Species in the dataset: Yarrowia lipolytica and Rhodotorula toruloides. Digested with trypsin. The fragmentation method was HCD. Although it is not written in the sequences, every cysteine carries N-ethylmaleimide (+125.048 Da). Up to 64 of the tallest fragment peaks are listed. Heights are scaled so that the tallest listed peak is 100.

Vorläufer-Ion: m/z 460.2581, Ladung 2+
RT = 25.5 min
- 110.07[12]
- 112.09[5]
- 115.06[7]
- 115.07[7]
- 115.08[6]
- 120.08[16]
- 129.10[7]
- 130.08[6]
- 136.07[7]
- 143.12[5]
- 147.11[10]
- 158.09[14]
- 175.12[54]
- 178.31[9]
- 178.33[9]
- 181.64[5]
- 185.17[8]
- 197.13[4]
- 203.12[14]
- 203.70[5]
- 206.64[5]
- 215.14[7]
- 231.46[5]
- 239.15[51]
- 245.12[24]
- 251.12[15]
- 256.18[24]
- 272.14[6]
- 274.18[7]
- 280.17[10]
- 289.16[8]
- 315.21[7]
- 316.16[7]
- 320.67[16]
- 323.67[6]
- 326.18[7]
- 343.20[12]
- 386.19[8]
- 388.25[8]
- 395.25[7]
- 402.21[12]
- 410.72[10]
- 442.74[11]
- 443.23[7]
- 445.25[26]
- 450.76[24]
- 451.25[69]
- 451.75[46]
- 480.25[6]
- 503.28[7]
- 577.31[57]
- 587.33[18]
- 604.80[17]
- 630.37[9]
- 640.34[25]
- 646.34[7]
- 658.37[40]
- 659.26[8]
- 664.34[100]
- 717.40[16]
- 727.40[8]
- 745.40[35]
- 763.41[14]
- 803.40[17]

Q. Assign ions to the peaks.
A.
112.09 imm(R-NH3)
120.08 imm(F)
158.09 y1-NH3
175.12 y1
239.15 b2-NH3
245.12 y2-NH3
256.18 b2
289.16 y5^2
315.21 a3
316.16 y3-NH3
323.67 y6-H2O^2
326.18 b3-NH3
343.20 b3
402.21 y7-NH3^2
410.72 y7^2
451.25 parent-H2O^2
451.75 parent-NH3^2
480.25 y4
577.31 y5
587.33 b5
630.37 a6
646.34 y6-H2O
658.37 b6
664.34 y6
717.40 a7
745.40 b7
803.40 y7-NH3

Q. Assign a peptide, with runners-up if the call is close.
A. VRSPFASR (almost certain, 99%)

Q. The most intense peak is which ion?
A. m/z 664.34 = y6; the last 6 residues (SPFASR), charge 1+.